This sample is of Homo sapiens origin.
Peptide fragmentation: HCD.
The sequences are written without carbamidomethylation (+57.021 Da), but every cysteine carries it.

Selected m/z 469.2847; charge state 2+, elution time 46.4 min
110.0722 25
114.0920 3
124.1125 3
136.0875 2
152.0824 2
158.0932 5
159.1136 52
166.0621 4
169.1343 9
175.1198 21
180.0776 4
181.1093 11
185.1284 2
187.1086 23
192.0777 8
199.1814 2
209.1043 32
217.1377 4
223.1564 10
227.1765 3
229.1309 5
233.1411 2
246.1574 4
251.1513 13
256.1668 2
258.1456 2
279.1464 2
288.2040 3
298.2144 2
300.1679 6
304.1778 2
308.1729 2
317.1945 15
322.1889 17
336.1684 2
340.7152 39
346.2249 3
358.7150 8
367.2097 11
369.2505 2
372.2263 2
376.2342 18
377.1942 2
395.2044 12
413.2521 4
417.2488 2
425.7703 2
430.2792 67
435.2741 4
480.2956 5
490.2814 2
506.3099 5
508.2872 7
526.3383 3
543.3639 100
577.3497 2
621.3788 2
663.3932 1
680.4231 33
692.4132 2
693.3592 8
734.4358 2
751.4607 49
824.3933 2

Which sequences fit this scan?
SVAHLLAAR
Assignment confidence: near certain
Alternatives: -

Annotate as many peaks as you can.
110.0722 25 imm(H)
114.0920 3 ?
124.1125 3 ?
136.0875 2 ?
152.0824 2 ?
158.0932 5 y1-NH3
159.1136 52 a2
166.0621 4 ?
169.1343 9 ?
175.1198 21 y1
180.0776 4 ?
181.1093 11 AH-CO internal
185.1284 2 LA internal
187.1086 23 b2
192.0777 8 ?
199.1814 2 LL-CO internal
209.1043 32 AH internal
217.1377 4 ?
223.1564 10 HL-CO internal
227.1765 3 LL internal
229.1309 5 y2-NH3
233.1411 2 ?
246.1574 4 y2
251.1513 13 HL internal
256.1668 2 LAA internal
258.1456 2 b3
279.1464 2 ?
288.2040 3 ?
298.2144 2 LLA internal
300.1679 6 y3-NH3
304.1778 2 ?
308.1729 2 VAH internal
317.1945 15 y3
322.1889 17 AHL internal
336.1684 2 ?
340.7152 39 y6 2+
346.2249 3 ?
358.7150 8 ?
367.2097 11 a4
369.2505 2 LLAA internal
372.2263 2 ?
376.2342 18 y7 2+
377.1942 2 b4-H2O
395.2044 12 b4
413.2521 4 y4-NH3
417.2488 2 ?
425.7703 2 y8 2+
430.2792 67 y4
435.2741 4 AHLL internal
480.2956 5 a5
490.2814 2 b5-H2O
506.3099 5 ?
508.2872 7 b5
526.3383 3 y5-NH3
543.3639 100 y5
577.3497 2 ?
621.3788 2 b6
663.3932 1 y6-NH3
680.4231 33 y6
692.4132 2 b7
693.3592 8 ?
734.4358 2 y7-NH3
751.4607 49 y7
824.3933 2 ?